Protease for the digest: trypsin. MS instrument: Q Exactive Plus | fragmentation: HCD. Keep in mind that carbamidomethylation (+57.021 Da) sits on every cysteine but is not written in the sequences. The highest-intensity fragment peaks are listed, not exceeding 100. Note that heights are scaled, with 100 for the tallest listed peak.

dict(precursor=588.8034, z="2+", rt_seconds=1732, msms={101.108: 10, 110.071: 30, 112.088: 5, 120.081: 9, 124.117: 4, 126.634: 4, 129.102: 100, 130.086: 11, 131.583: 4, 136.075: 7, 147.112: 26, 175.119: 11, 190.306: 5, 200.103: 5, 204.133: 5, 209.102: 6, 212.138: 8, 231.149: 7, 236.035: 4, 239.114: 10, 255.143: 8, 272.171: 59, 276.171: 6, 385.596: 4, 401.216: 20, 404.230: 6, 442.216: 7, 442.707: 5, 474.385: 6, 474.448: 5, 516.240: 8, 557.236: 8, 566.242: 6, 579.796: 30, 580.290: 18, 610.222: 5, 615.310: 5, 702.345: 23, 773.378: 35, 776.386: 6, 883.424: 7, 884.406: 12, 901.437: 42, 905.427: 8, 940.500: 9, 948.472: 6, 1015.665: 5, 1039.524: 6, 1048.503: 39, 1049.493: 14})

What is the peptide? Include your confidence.
KFQASVDEPR
Match probability: 99%

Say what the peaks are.
101.11 -> a1, 112.09 -> R-NH3 immonium, 120.08 -> F immonium, 175.12 -> y1, 200.10 -> int(QA), 255.14 -> y2-NH3, 272.17 -> y2, 276.17 -> b2, 401.22 -> y3, 404.23 -> b3, 442.22 -> y8-H2O++, 442.71 -> y8-NH3++, 516.24 -> y4, 579.80 -> parent-H2O++, 580.29 -> parent-NH3++, 615.31 -> y5, 702.35 -> y6, 773.38 -> y7, 776.39 -> b7, 883.42 -> y8-H2O, 884.41 -> y8-NH3, 901.44 -> y8, 905.43 -> b8, 1048.50 -> y9